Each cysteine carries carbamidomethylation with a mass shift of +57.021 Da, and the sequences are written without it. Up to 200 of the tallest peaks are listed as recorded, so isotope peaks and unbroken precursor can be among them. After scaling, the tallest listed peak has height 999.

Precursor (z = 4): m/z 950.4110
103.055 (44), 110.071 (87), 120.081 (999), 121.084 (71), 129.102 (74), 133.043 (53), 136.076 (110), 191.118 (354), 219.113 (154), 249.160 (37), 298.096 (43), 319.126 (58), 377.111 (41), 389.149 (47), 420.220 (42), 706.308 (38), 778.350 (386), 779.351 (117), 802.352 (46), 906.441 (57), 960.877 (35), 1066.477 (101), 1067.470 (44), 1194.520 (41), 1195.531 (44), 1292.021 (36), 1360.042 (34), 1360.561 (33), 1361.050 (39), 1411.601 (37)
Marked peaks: 110.071 -> immonium H; 120.081 -> immonium F; 121.084 -> immonium F isotope; 133.043 -> immonium C(cam); 136.076 -> immonium Y; 191.118 -> a2; 219.113 -> b2; 298.096 -> internal HC; 377.111 -> internal CDT; 389.149 -> internal CEV; 420.220 -> y4; 778.350 -> y7; 779.351 -> y7 isotope; 906.441 -> y8; 1066.477 -> y9; 1194.520 -> y10; 1195.531 -> y10 isotope; 1360.042 -> y22 2+
Suggested sequence: FAGNSDLVYLHCEVYLCDTMSEQCKPTCSGTR, 0.60; anything else, 0.40
Measured neutral mass: 3797.615 Da

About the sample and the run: The sample was prepared from Rattus norvegicus. Recorded for this sample: method: nanoLC-MS/MS, data-dependent acquisition, label-free. Protease used: trypsin.